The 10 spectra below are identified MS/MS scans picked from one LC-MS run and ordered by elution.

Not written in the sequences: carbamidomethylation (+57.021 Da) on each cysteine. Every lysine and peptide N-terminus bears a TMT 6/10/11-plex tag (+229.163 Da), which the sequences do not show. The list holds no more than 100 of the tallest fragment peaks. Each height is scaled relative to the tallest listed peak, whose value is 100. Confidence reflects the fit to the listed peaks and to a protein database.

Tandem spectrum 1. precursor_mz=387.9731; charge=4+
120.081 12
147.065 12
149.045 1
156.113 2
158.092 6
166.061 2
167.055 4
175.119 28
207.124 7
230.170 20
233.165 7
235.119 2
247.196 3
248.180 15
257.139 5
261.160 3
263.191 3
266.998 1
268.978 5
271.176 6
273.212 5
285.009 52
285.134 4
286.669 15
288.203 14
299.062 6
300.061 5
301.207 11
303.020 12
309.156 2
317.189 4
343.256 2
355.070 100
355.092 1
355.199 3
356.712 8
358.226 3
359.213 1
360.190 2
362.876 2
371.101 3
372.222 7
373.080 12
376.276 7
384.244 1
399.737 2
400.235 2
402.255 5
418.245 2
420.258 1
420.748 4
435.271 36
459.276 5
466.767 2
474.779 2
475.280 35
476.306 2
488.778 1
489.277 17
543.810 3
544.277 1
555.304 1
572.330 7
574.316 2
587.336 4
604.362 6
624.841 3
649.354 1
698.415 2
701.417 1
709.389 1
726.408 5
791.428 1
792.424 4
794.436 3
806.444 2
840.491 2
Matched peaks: 120.081: imm(F), 158.092: y1-NH3, 175.119: y1, 230.170: cleaved tag, 271.176: y2-NH3, 273.212: a1, 286.669: y4^2, 288.203: y2, 301.207: b1, 355.199: y5^2, 372.222: b5^2, 384.244: b2-H2O, 402.255: b2, 418.245: y3-NH3, 420.748: b6^2, 435.271: y3, 459.276: b3, 489.277: b7^2, 555.304: y4-NH3, 572.330: y4, 574.316: y9^2, 587.336: b4, 624.841: y10^2, 709.389: y5, 726.408: b5-NH3, 806.444: y6, 840.491: b6
Peptide call: ATGQRPHHFLR
Posterior probability: 99%
Modified residues: only the fixed ones; Error: -0.2 ppm; Intensity explained: 38%; From protein: Tryptophan--tRNA ligase, cytoplasmic (WARS1, P23381); Observed mass: 1547.863 Da

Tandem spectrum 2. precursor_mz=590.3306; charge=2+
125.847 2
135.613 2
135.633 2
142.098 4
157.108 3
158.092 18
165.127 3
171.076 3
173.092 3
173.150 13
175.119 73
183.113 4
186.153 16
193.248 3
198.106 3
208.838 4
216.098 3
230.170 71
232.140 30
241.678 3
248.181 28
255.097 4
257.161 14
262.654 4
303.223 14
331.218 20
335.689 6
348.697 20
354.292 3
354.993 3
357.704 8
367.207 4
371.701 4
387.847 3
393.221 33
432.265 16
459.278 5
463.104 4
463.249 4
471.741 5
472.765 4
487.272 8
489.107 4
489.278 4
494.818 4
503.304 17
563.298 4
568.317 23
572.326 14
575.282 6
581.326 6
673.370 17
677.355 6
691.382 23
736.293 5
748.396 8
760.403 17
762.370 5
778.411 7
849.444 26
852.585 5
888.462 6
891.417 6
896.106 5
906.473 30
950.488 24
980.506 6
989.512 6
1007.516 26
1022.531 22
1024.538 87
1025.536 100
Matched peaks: 157.108: y1-H2O, 158.092: y1-NH3, 175.119: y1, 230.170: cleaved tag, 257.161: y2-NH3, 303.223: a1, 331.218: b1, 432.265: b2, 489.278: y4, 503.304: b3, 572.326: b4-H2O, 581.326: p-H2O^2, 673.370: b5-H2O, 677.355: y6, 691.382: b5, 748.396: y7, 760.403: b6-H2O, 778.411: b6, 849.444: y8, 888.462: b7-H2O, 906.473: b7
Peptide call: TTASTSQVR
Posterior probability: 99%
Modified residues: only the fixed ones; Error: +0.7 ppm; Intensity explained: 41%; From protein: Ferritin heavy chain (FTH1, P02794); Observed mass: 1178.647 Da

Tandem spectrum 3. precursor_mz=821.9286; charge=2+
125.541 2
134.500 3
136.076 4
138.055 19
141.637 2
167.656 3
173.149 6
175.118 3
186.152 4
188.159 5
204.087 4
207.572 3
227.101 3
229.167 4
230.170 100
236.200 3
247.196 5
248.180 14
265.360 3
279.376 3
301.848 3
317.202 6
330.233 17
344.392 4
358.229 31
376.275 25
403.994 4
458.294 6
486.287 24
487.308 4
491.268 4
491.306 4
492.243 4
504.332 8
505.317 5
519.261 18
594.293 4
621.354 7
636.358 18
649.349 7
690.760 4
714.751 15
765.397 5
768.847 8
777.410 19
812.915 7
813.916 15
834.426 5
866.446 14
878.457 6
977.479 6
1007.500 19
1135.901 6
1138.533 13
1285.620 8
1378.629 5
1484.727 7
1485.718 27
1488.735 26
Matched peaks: 136.076: imm(Y), 230.170: cleaved tag, 330.233: a1, 358.229: b1, 376.275: y1, 458.294: a2, 486.287: b2, 487.308: y2-H2O, 505.317: y2, 621.354: a3, 636.358: y3, 649.349: b3, 765.397: y4, 777.410: b4, 812.915: p-H2O^2, 866.446: y5, 878.457: b5, 977.479: y6-NH3, 1007.500: b6, 1138.533: b7, 1285.620: y8
Peptide call: QQYQTEMEK
Posterior probability: 99%
Modified residues: only the fixed ones; Error: -0.7 ppm; Intensity explained: 57%; From protein: Golgin subfamily A member 4 (GOLGA4, Q13439); Observed mass: 1641.843 Da

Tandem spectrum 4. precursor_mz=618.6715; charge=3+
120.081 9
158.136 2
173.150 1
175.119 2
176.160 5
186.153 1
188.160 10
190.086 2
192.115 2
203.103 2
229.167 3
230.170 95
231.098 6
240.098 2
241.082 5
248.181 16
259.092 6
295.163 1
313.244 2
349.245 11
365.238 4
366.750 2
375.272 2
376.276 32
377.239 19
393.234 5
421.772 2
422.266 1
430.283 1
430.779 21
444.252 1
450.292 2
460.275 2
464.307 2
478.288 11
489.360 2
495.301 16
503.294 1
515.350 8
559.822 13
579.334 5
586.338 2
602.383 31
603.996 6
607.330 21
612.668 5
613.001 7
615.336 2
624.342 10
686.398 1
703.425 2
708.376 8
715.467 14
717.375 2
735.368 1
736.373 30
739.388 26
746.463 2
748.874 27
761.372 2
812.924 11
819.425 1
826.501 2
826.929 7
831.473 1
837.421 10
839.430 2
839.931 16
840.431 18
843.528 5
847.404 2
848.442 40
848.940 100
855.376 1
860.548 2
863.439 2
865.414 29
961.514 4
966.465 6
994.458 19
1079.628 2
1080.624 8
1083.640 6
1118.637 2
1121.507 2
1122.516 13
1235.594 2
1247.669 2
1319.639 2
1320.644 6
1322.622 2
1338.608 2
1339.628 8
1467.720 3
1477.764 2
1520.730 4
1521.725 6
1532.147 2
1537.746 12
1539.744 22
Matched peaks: 120.081: imm(F), 203.103: TE-CO internal, 230.170: cleaved tag, 231.098: TE internal, 241.082: EE-H2O internal, 259.092: EE internal, 349.245: a1, 366.750: y4^2, 376.276: y1, 377.239: b1, 421.772: y5-H2O^2, 422.266: y5-NH3^2, 430.779: y5^2, 450.292: a2, 460.275: b2-H2O, 478.288: b2, 495.301: y6^2, 515.350: y2-NH3, 559.822: y7^2, 579.334: a3, 602.383: y3-NH3, 607.330: b3, 612.668: p-H2O^3, 613.001: p-NH3^3, 615.336: y8-H2O^2, 624.342: y8^2, 708.376: a4, 715.467: y4-NH3, 736.373: b4, 739.388: y10^2, 837.421: a5, 843.528: y5-NH3, 847.404: b5-H2O, 860.548: y5, 865.414: b5, 966.465: a6, 994.458: b6, 1118.637: y7, 1122.516: b7, 1235.594: b8, 1247.669: y8, 1322.622: b9, 1477.764: y10
Peptide call: FTEEEEQLSRK
Posterior probability: 99%
Modified residues: only the fixed ones; Error: -0.5 ppm; Intensity explained: 56%; From protein: Cocaine esterase (CES2, O00748); Observed mass: 1852.993 Da

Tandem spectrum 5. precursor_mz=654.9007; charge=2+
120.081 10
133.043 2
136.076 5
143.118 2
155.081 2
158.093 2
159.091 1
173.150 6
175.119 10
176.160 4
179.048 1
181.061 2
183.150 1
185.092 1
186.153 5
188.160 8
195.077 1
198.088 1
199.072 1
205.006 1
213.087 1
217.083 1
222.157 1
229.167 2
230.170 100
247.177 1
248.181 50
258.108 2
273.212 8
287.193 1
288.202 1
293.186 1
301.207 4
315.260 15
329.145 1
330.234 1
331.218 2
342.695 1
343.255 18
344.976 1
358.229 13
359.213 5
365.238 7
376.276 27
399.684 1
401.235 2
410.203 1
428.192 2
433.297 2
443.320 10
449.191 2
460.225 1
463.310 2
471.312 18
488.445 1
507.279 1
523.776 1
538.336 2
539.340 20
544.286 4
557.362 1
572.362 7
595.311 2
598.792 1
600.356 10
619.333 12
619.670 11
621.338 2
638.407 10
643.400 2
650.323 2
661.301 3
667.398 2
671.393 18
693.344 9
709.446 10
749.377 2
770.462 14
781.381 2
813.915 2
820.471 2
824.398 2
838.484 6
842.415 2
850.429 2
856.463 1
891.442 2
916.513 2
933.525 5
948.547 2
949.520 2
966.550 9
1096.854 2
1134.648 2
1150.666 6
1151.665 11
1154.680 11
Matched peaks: 136.076: imm(Y), 230.170: cleaved tag, 315.260: a1, 329.145: QEA internal, 343.255: b1, 376.276: y1, 443.320: a2, 471.312: b2, 539.340: y2, 572.362: a3, 600.356: b3, 638.407: y3, 643.400: a4, 671.393: b4, 709.446: y4, 770.462: b5, 820.471: y5-H2O, 838.484: y5, 933.525: b6, 949.520: y6-NH3, 966.550: y6
Peptide call: IQEAVYK
Posterior probability: 99%
Modified residues: only the fixed ones; Error: +1.0 ppm; Intensity explained: 52%; From protein: Nuclear pore membrane glycoprotein 210 (NUP210, Q8TEM1); Observed mass: 1307.787 Da

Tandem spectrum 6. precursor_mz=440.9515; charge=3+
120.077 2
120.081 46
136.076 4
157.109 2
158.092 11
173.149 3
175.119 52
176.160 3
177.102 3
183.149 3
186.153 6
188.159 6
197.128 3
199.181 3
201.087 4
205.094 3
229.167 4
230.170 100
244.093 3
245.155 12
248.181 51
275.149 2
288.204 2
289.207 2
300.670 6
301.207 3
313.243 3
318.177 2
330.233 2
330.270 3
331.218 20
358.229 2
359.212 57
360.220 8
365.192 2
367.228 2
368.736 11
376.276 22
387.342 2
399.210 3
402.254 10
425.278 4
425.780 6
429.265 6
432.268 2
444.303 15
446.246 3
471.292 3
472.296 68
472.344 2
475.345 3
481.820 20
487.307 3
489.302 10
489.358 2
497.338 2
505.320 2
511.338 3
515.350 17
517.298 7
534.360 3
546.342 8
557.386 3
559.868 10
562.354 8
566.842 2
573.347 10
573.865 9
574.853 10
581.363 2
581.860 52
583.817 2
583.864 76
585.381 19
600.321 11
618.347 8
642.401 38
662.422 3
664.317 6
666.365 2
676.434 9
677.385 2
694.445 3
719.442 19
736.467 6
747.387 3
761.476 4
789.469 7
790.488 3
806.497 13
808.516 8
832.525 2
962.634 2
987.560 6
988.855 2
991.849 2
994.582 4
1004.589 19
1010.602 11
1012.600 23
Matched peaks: 120.081: imm(F), 157.109: y1-H2O, 158.092: y1-NH3, 175.119: y1, 230.170: cleaved tag, 331.218: a1, 359.212: b1, 360.220: y4-NH3^2, 368.736: y4^2, 425.278: y5^2, 444.303: a2, 472.296: b2, 481.820: y6^2, 515.350: y2-NH3, 557.386: a3, 562.354: GFK internal, 573.865: b6^2, 585.381: b3, 642.401: b4, 662.422: y3-NH3, 719.442: y4-NH3, 736.467: y4, 761.476: a5, 789.469: b5, 832.525: y5-NH3, 962.634: y6
Peptide call: ELLGFKR
Posterior probability: 99%
Modified residues: only the fixed ones; Error: -0.3 ppm; Intensity explained: 50%; From protein: Mast cell-expressed membrane protein 1 (MCEMP1, Q8IX19); Observed mass: 1319.833 Da

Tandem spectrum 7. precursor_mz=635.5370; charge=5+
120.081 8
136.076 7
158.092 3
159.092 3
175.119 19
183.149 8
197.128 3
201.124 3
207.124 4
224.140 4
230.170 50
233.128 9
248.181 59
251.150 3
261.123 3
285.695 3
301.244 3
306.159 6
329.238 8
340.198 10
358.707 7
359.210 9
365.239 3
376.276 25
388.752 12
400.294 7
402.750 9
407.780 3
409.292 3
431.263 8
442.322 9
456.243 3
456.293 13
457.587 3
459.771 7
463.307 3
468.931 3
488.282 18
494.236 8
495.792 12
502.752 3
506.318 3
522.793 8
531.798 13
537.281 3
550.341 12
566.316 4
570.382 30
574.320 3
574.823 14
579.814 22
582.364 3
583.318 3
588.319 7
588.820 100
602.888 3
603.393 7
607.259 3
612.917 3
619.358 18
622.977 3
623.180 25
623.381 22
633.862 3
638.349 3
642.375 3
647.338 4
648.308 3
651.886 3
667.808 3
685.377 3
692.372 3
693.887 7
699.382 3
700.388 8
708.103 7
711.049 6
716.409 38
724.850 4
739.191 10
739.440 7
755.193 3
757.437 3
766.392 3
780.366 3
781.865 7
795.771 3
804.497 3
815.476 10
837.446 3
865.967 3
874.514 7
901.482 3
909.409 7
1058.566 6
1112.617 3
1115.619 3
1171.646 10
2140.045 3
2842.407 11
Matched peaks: 136.076: imm(Y), 158.092: y1-NH3, 175.119: y1, 230.170: cleaved tag, 301.244: a1, 329.238: b1, 402.750: b5^2, 431.263: b6^2, 442.322: b2, 456.243: LQDV internal, 456.293: y4-CH4SO, 459.771: b7^2, 488.282: b8^2, 494.236: HLQD internal, 522.793: b9-H2O^2, 531.798: b9^2, 570.382: b3, 579.814: b10-H2O^2, 588.820: b10^2, 619.358: y5-CH4SO, 685.377: b12-NH3^2, 693.887: b12^2, 716.409: y6-CH4SO, 804.497: b5, 815.476: y7-CH4SO, 837.446: b15^2, 1058.566: y9-CH4SO, 1171.646: y10-CH4SO
Peptide call: VIQPHGGGSNPLEGTQHLQDVPYVM[+15.9949]VR
Posterior probability: 90%
Modified residues: oxidation on M25; Error: +6.2 ppm; Intensity explained: 48%; From protein: Desmoglein-2 (DSG2, Q14126); Observed mass: 3172.649 Da

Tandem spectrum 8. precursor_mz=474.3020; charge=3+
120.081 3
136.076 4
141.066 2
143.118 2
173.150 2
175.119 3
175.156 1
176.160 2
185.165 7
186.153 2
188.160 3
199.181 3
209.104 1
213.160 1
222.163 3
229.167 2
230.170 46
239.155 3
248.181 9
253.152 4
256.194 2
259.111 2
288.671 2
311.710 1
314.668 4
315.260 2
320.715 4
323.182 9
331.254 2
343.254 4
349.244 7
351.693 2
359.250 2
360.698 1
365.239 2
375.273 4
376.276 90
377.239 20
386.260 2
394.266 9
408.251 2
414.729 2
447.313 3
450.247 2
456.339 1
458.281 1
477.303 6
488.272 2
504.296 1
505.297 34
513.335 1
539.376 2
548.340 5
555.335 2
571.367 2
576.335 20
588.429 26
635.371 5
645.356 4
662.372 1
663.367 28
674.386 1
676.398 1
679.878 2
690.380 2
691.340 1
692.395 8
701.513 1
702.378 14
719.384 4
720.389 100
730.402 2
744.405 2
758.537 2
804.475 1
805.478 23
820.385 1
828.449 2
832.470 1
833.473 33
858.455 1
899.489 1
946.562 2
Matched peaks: 120.081: imm(F), 185.165: IV-CO internal, 213.160: IV internal, 230.170: cleaved tag, 349.244: a1, 359.250: y1-NH3, 376.276: y1, 377.239: b1, 477.303: a2, 488.272: b2-NH3, 505.297: b2, 548.340: a3, 576.335: b3, 588.429: y3, 635.371: a4, 645.356: b4-H2O, 663.367: b4, 692.395: a5, 701.513: y4, 702.378: b5-H2O, 720.389: b5, 758.537: y5, 805.478: a6, 833.473: b6, 946.562: b7
Peptide call: FQASGLIVK
Posterior probability: 99%
Modified residues: only the fixed ones; Error: -1.0 ppm; Intensity explained: 78%; From protein: Activating signal cointegrator 1 complex subunit 1 (ASCC1, Q8N9N2); Observed mass: 1419.884 Da

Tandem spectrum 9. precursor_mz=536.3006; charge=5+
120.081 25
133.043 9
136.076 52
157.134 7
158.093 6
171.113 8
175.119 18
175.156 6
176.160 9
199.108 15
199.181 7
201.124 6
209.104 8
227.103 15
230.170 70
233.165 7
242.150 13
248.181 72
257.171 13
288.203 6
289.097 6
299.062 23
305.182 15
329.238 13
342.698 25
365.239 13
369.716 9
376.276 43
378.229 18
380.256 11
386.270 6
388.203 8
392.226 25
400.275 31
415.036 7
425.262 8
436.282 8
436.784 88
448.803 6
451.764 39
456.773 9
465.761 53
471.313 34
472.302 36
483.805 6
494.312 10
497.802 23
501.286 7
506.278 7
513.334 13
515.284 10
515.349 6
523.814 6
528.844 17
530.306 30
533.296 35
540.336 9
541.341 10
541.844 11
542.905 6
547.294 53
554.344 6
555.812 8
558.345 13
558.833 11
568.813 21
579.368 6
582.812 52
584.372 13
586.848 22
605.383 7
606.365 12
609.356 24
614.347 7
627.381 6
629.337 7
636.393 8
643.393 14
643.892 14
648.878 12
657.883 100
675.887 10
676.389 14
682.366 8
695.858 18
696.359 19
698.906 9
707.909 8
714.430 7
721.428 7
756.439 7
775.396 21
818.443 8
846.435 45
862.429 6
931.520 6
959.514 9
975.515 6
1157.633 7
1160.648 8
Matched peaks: 133.043: imm(C(cam)), 136.076: imm(Y), 230.170: cleaved tag, 242.150: GAI internal, 289.097: CGA internal, 329.238: b1, 376.276: y1, 380.256: y4^2, 400.275: b2, 471.313: b3, 494.312: y6^2, 515.349: y2-NH3, 540.336: b4-H2O, 558.345: b4, 558.833: y7^2, 609.356: y8^2, 648.878: y9-H2O^2, 657.883: y9^2, 714.430: y10^2, 775.396: b6, 818.443: a7, 846.435: b7, 931.520: a8, 959.514: b8
Peptide call: VAASCGAIQYIPTELDQVRK
Posterior probability: 99%
Modified residues: only the fixed ones; Error: -0.3 ppm; Intensity explained: 32%; From protein: Eukaryotic translation initiation factor 3 subunit M (EIF3M, Q7L2H7); Observed mass: 2676.467 Da

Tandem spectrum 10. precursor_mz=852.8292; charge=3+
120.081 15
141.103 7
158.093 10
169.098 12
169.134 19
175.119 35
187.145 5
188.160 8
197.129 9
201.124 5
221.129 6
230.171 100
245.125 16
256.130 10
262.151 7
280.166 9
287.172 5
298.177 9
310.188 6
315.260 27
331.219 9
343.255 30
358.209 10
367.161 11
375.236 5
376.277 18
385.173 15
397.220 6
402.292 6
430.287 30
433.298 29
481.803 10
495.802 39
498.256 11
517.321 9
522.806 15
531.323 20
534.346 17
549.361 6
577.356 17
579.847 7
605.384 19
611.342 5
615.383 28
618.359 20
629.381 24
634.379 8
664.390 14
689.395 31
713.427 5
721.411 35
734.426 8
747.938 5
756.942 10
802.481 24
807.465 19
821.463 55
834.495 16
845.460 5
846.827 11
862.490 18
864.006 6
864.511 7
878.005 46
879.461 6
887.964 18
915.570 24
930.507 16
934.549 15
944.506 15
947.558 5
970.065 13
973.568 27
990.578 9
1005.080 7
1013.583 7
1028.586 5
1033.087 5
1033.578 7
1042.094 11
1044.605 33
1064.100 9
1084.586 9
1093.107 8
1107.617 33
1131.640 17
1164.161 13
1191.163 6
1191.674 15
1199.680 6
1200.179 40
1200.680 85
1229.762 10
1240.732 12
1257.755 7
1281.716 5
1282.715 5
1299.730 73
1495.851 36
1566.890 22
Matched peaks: 120.081: imm(F), 141.103: AP-CO internal, 158.093: y1-NH3, 169.098: AP internal, 169.134: PV-CO internal, 175.119: y1, 197.129: PV internal, 201.124: LS internal, 230.171: cleaved tag, 245.125: y2-NH3, 256.130: PAS internal, 262.151: y2, 315.260: a1, 343.255: b1, 358.209: y3-NH3, 375.236: y3, 385.173: PASE internal, 402.292: a2, 430.287: b2, 495.802: b7^2, 498.256: PASEL internal, 522.806: y10^2, 531.323: y5, 549.361: a3, 577.356: b3, 579.847: b9^2, 611.342: PASELL internal, 618.359: y6, 629.381: b10^2, 664.390: b4, 689.395: y7, 713.427: b12^2, 721.411: b5, 747.938: b13-H2O^2, 756.942: b13^2, 802.481: y8, 821.463: b14^2, 834.495: b6, 846.827: p-H2O^3, 878.005: b15^2, 915.570: y9, 934.549: b16^2, 970.065: b17^2, 973.568: b7-NH3, 1013.583: b18^2, 1033.087: b19-H2O^2, 1033.578: b19-NH3^2, 1042.094: b19^2, 1044.605: y10, 1064.100: y21^2, 1107.617: y22^2, 1131.640: y11, 1229.762: a10, 1240.732: b10-NH3, 1257.755: b10, 1281.716: y13-H2O, 1282.715: y13-NH3, 1299.730: y13, 1495.851: y15, 1566.890: y16
Peptide call: LSFSGLRAPVPASELLASGVLSR
Posterior probability: 99%
Modified residues: only the fixed ones; Error: +0.8 ppm; Intensity explained: 68%; From protein: Plectin (PLEC, Q15149); Observed mass: 2555.466 Da

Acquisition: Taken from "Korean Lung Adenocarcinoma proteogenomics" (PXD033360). The sample derives from Homo sapiens. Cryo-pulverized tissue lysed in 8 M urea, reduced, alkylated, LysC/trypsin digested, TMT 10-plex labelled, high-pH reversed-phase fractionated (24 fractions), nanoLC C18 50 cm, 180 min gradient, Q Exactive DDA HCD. Sample conditions: material: lung tissue; clinical group: never-smoker lung adenocarcinoma without EGFR or ALK alteration; extract: tryptic peptides, high-pH reversed-phase fraction, global proteome; fraction: 1. Digestion: trypsin. Fragmentation was carried out by HCD, with Q Exactive as the instrument.